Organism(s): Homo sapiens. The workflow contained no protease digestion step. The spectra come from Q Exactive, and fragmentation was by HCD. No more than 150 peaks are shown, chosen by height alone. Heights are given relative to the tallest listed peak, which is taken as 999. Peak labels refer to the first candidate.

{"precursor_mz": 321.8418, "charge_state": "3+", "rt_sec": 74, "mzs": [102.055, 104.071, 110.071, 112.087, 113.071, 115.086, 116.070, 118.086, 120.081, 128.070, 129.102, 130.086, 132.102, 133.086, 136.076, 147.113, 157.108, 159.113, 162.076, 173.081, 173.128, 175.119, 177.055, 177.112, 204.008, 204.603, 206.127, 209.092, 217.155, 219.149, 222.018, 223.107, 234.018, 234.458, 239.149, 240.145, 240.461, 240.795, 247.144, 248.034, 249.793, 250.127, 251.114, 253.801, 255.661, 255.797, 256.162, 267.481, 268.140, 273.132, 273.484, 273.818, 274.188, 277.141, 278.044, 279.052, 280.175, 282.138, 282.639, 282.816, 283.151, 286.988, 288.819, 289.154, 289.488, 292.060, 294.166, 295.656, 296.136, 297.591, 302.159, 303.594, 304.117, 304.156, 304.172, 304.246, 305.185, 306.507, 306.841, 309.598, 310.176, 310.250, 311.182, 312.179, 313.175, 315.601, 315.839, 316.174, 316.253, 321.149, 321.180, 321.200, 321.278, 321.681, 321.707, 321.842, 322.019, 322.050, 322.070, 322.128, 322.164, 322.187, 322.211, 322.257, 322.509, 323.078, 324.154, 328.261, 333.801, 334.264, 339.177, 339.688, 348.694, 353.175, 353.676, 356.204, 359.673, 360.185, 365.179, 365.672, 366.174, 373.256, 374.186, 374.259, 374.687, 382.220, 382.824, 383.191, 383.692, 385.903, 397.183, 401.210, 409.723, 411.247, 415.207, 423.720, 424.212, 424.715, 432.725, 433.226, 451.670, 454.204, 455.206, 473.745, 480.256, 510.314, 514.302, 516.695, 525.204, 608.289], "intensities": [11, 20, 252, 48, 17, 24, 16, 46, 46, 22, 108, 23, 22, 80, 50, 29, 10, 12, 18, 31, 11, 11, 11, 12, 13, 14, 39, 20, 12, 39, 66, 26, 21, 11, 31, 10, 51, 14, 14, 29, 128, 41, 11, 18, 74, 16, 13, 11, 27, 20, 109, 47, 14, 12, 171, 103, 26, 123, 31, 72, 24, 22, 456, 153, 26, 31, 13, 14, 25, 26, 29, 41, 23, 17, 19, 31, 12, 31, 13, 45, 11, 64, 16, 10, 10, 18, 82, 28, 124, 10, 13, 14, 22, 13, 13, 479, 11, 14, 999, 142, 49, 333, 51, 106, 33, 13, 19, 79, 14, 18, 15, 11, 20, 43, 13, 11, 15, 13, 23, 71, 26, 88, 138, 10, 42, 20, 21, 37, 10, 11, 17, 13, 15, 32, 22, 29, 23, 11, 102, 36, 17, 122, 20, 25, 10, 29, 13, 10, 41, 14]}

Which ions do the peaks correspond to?
imm(H) at 110.071, imm(R-NH3) at 112.087, y1 at 118.086, y2 at 217.155, a2 at 240.145, y4-NH3 2+ at 247.144, b2-NH3 at 251.114, y4 2+ at 255.661, y4 2+ isotope at 256.162, b2 at 268.140, b5 2+ at 296.136, y5-H2O 2+ at 304.172, a3 at 311.182, y5 2+ at 313.175, precursor-H2O 3+ at 315.839, precursor-H2O 3+ isotope at 316.174, precursor 3+ at 321.842, b3 at 339.177, y6-H2O 2+ at 339.688, y6 2+ at 348.694, b6-H2O 2+ at 365.179, b6-NH3 2+ at 365.672, b6-NH3 2+ isotope at 366.174, y3 at 373.256, b6 2+ at 374.186, y3 isotope at 374.259, b6 2+ isotope at 374.687, b7-NH3 2+ at 415.207, b7 2+ at 423.720, b4 at 454.204, b4 isotope at 455.206, y4 at 510.314

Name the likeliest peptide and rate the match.
[-17.0265]-QRADHRVV
Est. probability: 99%
Other candidates: none close

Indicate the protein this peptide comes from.
SURP and G-patch domain-containing protein 2 (SUGP2, Q8IX01), residues 580 to 587.

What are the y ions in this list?
y1, y2, y3, y4, y5 and y6.